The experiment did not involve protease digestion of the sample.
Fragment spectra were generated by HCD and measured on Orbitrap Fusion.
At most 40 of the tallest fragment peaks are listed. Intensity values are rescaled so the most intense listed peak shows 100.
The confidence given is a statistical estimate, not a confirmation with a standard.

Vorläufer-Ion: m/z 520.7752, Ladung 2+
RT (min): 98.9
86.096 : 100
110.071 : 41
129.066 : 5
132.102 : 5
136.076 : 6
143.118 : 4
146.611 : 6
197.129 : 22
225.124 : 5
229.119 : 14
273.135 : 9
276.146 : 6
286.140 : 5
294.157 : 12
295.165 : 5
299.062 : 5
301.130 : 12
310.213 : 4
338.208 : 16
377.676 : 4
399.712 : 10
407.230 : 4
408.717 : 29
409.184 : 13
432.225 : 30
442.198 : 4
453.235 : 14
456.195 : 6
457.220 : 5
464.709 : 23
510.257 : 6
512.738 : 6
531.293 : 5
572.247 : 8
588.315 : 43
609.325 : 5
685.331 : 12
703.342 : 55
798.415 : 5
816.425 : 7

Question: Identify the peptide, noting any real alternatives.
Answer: [Gln->pyro-Glu]-QILDGVHYL
Probability: 99%

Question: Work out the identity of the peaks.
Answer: 86.096 = immonium L/I; 110.071 = immonium H; 132.102 = y1; 136.076 = immonium Y; 197.129 = a2; 225.124 = b2; 229.119 = internal LD; 273.135 = internal HY-CO; 286.140 = internal LDG; 294.157 = internal GVH; 295.165 = y2; 301.130 = internal HY; 310.213 = a3; 338.208 = b3; 399.712 = y7-H2O++; 408.717 = y7++; 409.184 = internal DGVH; 432.225 = y3; 453.235 = b4; 457.220 = internal GVHY; 510.257 = b5; 531.293 = y4; 588.315 = y5; 609.325 = b6; 685.331 = y6-H2O; 703.342 = y6; 798.415 = y7-H2O; 816.425 = y7

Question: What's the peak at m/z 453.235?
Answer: You are looking at b4 at m/z 453.235, which corresponds to the first 4 residues (QILD), charge 1+.